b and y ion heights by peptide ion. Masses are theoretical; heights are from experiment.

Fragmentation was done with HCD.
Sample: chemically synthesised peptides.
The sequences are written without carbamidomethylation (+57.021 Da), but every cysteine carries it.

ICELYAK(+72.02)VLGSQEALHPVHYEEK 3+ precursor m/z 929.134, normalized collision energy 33
<pre>
147.11[36] [y1];
276.16[17] [y2];
568.26[36] [y4];
705.32[53] [y5];
812.39[30] [y14^2];
868.93[46] [y15^2];
901.44[100] [y7];
1038.50[42] [y8];
1135.58[29] [y19^2];
1222.62[27] [y10];
1623.78[36] [y14];
1736.86[29] [y15]
</pre>

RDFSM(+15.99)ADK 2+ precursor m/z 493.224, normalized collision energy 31
<pre>
147.11[100] [y1];
253.62[2] [b4^2];
262.14[56] [y2];
272.14[24] [b2];
327.14[2] [b5^2];
333.18[17] [y3];
362.66[2] [b6^2];
419.20[23] [b3];
420.17[5] [b7^2];
480.21[1] [y4];
506.24[19] [b4];
567.24[6] [y5];
653.27[28] [b5];
714.31[1] [y6];
724.31[13] [b6];
829.34[5] [y7];
839.34[57] [b7]
</pre>

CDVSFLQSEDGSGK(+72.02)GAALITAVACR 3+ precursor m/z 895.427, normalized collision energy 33
<pre>
175.12[100] [y1];
917.95[14] [y18^2];
1102.60[42] [y11];
1359.74[19] [y13]
</pre>

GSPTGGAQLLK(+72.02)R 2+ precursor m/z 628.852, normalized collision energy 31
<pre>
145.06[6] [b2];
175.12[21] [y1];
242.11[3] [b3];
343.16[5] [b4];
375.24[11] [y2];
400.18[4] [b5];
457.20[1] [b6];
457.77[1] [y8^2];
488.32[13] [y3];
508.30[2] [y9^2];
528.24[2] [b7];
556.82[100] [y10^2];
601.40[12] [y4];
656.30[1] [b8];
729.46[22] [y5];
769.38[1] [b9];
800.50[8] [y6];
857.52[19] [y7];
882.47[5] [b10];
914.54[65] [y8];
1015.59[35] [y9];
1082.58[2] [b11];
1112.64[6] [y10]
</pre>

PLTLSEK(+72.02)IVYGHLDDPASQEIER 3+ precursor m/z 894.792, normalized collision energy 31
<pre>
175.12[40] [y1];
211.14[98] [b2];
304.16[8] [y2];
312.19[67] [b3];
417.25[8] [y3];
421.24[3] [b7^2];
425.28[11] [b4];
465.24[14] [y8^2];
512.31[19] [b5];
522.75[2] [y9^2];
546.29[22] [y4];
580.26[5] [y10^2];
637.36[3] [b11^2];
641.35[2] [b6];
674.35[10] [y5];
705.34[20] [y12^2];
705.89[22] [b12^2];
733.85[16] [y13^2];
761.38[16] [y6];
762.43[2] [b13^2];
815.38[17] [y14^2];
819.94[6] [b14^2];
832.42[15] [y7];
841.47[8] [b7];
864.91[19] [y15^2];
877.45[1] [b15^2];
921.46[17] [y16^2];
929.47[100] [y8];
954.55[8] [b8];
1021.51[37] [y17^2];
1044.50[24] [y9];
1053.62[2] [b9];
1086.03[9] [y18^2];
1129.55[37] [y19^2];
1159.52[41] [y10];
1186.09[21] [y20^2];
1216.68[3] [b10];
1236.62[71] [y21^2];
1272.61[22] [y11];
1273.70[5] [b11];
1293.16[12] [y22^2];
1409.67[10] [y12];
1466.69[39] [y13];
1629.75[17] [y14];
1728.82[14] [y15];
1753.90[2] [b15];
1841.90[2] [y16]
</pre>

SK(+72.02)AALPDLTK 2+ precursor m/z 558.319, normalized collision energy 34
<pre>
147.11[41] [y1];
248.16[20] [y2];
272.16[8] [b5^2];
288.16[48] [b2];
359.19[41] [b3];
361.24[21] [y3];
430.23[14] [b4];
573.32[100] [y5];
640.37[6] [b6];
686.41[27] [y6];
757.45[36] [y7];
828.48[93] [y8]
</pre>

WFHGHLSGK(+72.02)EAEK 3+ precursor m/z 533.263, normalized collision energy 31
<pre>
147.11[79] [y1];
276.16[20] [y2];
333.15[15] [b5^2];
334.15[16] [b2];
338.68[7] [y5^2];
347.19[38] [y3];
389.69[10] [b6^2];
410.71[15] [y7^2];
461.72[2] [b8^2];
467.25[1] [y8^2];
471.21[16] [b3];
476.24[21] [y4];
535.78[8] [y9^2];
561.78[10] [b9^2];
564.29[17] [y10^2];
626.30[12] [b10^2];
632.82[63] [y11^2];
661.82[2] [b11^2];
665.29[17] [b5];
676.35[17] [y5];
706.35[48] [y12^2];
726.34[5] [b12^2];
733.37[71] [y6];
778.38[5] [b6];
820.40[100] [y7];
922.43[14] [b8];
933.49[26] [y8];
1070.55[13] [y9];
1122.55[2] [b9];
1127.57[20] [y10];
1251.59[1] [b10];
1264.63[1] [y11]
</pre>

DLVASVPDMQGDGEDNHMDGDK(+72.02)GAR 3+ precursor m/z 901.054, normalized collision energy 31
<pre>
175.12[20] [y1];
229.12[92] [b2];
246.16[2] [y2];
303.18[10] [y3];
328.19[61] [b3];
399.22[21] [b4];
486.26[11] [b5];
503.29[28] [y4];
585.32[3] [b6];
618.32[3] [y5];
644.27[1] [y11^2];
675.34[33] [y6];
682.38[2] [b7];
708.79[3] [y12^2];
737.30[4] [y13^2];
790.37[16] [y7];
794.82[1] [y14^2];
823.33[7] [y15^2];
887.36[2] [y16^2];
921.41[15] [y8];
952.88[22] [y17^2];
1010.39[2] [y18^2];
1042.42[1] [b20^2];
1058.47[11] [y9];
1058.92[100] [y19^2];
1099.93[3] [b21^2];
1108.45[3] [y20^2];
1151.97[3] [y21^2];
1172.51[11] [y10];
1187.49[13] [y22^2];
1228.50[1] [b23^2];
1237.02[1] [y23^2];
1287.54[3] [y11];
1416.58[1] [y12];
1473.60[14] [y13];
1588.63[3] [y14];
1645.65[4] [y15];
1904.75[2] [y17]
</pre>

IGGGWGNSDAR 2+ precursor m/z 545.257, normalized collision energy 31
<pre>
171.11[24] [b2];
175.12[23] [y1];
228.13[9] [b3];
246.16[42] [y2];
285.16[9] [b4];
361.18[4] [y3];
403.18[7] [y7^2];
431.69[1] [y8^2];
448.22[13] [y4];
460.20[2] [y9^2];
471.24[5] [b5];
488.72[2] [y10^2];
562.26[11] [y5];
619.28[62] [y6];
729.33[1] [b8];
805.36[15] [y7];
844.36[1] [b9];
862.38[11] [y8];
919.40[22] [y9];
976.42[100] [y10]
</pre>

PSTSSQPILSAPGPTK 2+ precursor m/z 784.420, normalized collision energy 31
<pre>
147.11[12] [y1];
185.09[19] [b2];
248.16[1] [y2];
286.14[10] [b3];
345.21[9] [y3];
373.17[10] [b4];
402.23[9] [y4];
442.27[2] [y9^2];
460.20[8] [b5];
490.79[3] [y10^2];
499.29[82] [y5];
554.82[2] [y11^2];
570.32[14] [y6];
588.26[16] [b6];
657.36[23] [y7];
685.32[3] [b7];
692.38[1] [y14^2];
770.44[11] [y8];
798.40[4] [b8];
883.52[4] [y9];
911.48[3] [b9];
980.58[100] [y10];
1069.55[3] [b11];
1108.64[7] [y11];
1166.61[1] [b12];
1195.67[12] [y12];
1282.70[8] [y13];
1383.75[5] [y14];
1470.78[3] [y15]
</pre>

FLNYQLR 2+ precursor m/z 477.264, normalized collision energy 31
<pre>
175.12[12] [y1];
261.16[17] [b2];
288.20[9] [y2];
290.17[1] [y4^2];
347.19[1] [y5^2];
375.20[4] [b3];
403.73[1] [y6^2];
416.26[10] [y3];
538.27[1] [b4];
579.32[23] [y4];
666.32[1] [b5];
693.37[100] [y5];
779.41[1] [b6];
806.45[21] [y6]
</pre>

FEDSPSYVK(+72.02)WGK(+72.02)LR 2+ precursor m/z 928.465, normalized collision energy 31
<pre>
175.12[44] [y1];
277.12[47] [b2];
288.20[23] [y2];
392.15[40] [b3];
479.18[14] [b4];
488.32[12] [y3];
515.81[3] [y7^2];
545.34[77] [y4];
576.23[2] [b5];
597.34[1] [y8^2];
663.26[1] [b6];
689.38[28] [y10^2];
731.42[100] [y5];
732.90[2] [y11^2];
790.41[1] [y12^2];
826.33[4] [b7];
925.39[5] [b8];
931.54[92] [y6];
1030.60[50] [y7];
1125.51[2] [b9];
1193.67[27] [y8];
1280.70[30] [y9];
1377.75[80] [y10];
1464.78[14] [y11];
1579.81[22] [y12]
</pre>

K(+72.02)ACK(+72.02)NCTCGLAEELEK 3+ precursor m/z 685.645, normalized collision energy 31
<pre>
147.11[100] [y1];
272.16[48] [b2];
276.16[49] [y2];
389.24[41] [y3];
432.19[9] [b3];
518.28[20] [y4];
647.32[58] [y5];
655.29[5] [y11^2];
669.29[11] [b10^2];
718.36[60] [y6];
812.37[6] [y13^2];
831.45[10] [y7];
888.47[47] [y8];
1149.55[2] [y10]
</pre>